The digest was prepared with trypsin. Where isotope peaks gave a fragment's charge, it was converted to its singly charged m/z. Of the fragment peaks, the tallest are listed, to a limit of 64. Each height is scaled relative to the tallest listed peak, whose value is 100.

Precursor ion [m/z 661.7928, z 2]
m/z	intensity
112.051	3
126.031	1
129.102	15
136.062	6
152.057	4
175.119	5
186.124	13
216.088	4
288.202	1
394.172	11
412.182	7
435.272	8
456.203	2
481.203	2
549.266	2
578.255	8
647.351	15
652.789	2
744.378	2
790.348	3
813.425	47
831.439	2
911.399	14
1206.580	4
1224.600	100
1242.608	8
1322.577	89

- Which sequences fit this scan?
  (-17.03)-QDGKPS(+79.97)PDFLR
Est. probability: 99%

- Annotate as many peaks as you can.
  y1 at 175.12, y2 at 288.20, b4-H2O at 394.17, b4 at 412.18, y3 at 435.27, y7 2+ at 456.20, b6-H3PO4 at 578.26, y5 at 647.35, precursor-H2O 2+ at 652.79, y7-H3PO4 at 813.43, y7 at 911.40, precursor at 1322.58

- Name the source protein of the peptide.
  PH domain-containing protein (A0A913XWX1), residues 112 to 122.